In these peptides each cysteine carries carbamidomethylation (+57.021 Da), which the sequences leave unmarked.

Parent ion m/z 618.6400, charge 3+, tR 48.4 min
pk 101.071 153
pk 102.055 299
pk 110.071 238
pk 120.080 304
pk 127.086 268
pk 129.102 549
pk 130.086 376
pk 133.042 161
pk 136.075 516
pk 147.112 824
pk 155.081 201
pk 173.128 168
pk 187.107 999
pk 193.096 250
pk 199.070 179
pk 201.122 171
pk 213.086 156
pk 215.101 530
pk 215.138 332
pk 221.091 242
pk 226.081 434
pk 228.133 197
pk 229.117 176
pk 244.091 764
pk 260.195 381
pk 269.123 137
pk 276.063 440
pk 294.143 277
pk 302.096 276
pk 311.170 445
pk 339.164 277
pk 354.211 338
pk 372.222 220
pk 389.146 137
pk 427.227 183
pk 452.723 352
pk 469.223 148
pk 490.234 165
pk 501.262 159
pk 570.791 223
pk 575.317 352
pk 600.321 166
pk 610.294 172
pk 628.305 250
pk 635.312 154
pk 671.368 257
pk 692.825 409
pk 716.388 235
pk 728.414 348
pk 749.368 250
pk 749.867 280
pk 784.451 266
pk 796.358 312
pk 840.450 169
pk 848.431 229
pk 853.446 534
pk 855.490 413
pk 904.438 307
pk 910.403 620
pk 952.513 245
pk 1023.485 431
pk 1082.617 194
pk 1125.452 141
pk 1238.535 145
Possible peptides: {"ENILDEGMVHNVNELK": "99%"}
Elemental formula: C78H128N22O28S
Calculated monoisotopic mass: 1852.8989 Da
Mass error: -0.4 ppm
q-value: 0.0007
Residues the ladder does not order: E1-N2, G7-M8, N11-E14
Fragment annotation: [(102.06, "a1"), (110.07, "Imm-H"), (129.10, "y1-H2O"), (130.09, "y1-NH3"), (147.11, "y1"), (226.08, "b2-H2O"), (244.09, "b2"), (260.20, "y2"), (302.10, "DEG internal"), (339.16, "b3-H2O"), (427.23, "y7++"), (570.79, "y10++"), (635.31, "y11++"), (692.83, "y12++"), (716.39, "y6"), (749.37, "y13++"), (749.87, "y13++ iso1"), (853.45, "y7"), (952.51, "y8")]

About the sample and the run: This sample is of Actinia fragacea origin. Conditions of this sample: extract: SDT buffer protein extract, trypsin digest. The protease used was trypsin. Tandem mass spectra were obtained on Q Exactive HF.